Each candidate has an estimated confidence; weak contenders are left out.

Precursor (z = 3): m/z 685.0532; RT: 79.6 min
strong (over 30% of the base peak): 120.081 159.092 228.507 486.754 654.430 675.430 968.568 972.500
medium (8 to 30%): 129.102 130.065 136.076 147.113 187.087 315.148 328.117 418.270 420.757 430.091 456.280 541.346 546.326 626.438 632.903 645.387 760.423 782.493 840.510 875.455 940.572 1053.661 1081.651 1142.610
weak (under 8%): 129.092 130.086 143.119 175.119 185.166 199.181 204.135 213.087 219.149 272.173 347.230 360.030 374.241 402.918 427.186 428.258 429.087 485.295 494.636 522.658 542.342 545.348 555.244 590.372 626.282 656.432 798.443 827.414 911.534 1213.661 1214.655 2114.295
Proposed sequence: RLSLEQIQKHPWYLGGK
Chance of being right: 0.85
Modified residues: none
Chemical formula: C95H149N27O24
Calculated mass: 2052.1269 Da
Precursor error: +5.3 ppm
Backbone bonds with an ion: 5 of 16
Source protein: Serine/threonine-protein kinase BRSK1 (BRSK1, Q8TDC3)
Residues: 273-289
Fragment ions:
mz,ion
968.568,b8
159.092,imm. W
840.510,b7
129.102,y1-H2O
136.076,imm. Y
420.757,b7++
147.113,y1
940.572,a8
374.241,y4
1214.655,y10 M+1
1213.661,y10
204.135,y2
130.086,y1-NH3

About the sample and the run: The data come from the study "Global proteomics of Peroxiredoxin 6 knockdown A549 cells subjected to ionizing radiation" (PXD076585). The sample was taken from Homo sapiens. The sample: strain: A549; material: cells. Proteins were subjected to digestion with trypsin. Run on Orbitrap Exploris 480, fragmented with HCD.